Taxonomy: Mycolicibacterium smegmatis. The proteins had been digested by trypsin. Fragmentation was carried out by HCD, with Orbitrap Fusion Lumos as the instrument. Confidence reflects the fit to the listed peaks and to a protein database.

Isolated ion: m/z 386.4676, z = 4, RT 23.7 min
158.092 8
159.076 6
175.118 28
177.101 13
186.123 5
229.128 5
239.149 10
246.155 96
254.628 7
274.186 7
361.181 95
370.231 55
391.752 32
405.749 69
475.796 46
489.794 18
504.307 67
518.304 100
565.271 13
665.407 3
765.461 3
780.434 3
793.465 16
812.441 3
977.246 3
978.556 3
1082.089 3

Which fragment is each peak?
[(518.304, "b10^2"), (246.155, "y2"), (361.181, "y3"), (405.749, "b7^2"), (370.231, "b6^2"), (175.118, "y1"), (489.794, "b9^2"), (793.465, "b7-17"), (177.101, "b3-18^2"), (565.271, "y5"), (239.149, "b2-17"), (158.092, "y1-17"), (254.628, "y4^2"), (229.128, "y2-17")]

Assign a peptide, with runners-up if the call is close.
VRDIVRAPAGFDAR, 0.99

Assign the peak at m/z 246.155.
The identity of the m/z 246.155 peak is y2: the last 2 residues (AR), charge 1+.

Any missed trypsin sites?
2, on the C-terminal side of R2 and R6.

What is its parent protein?
tRNA pseudouridine synthase A (truA, I7FGI9), residues 123 to 136.

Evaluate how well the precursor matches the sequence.
Compared with the calculated m/z (386.4679), the error amounts to -0.9 ppm.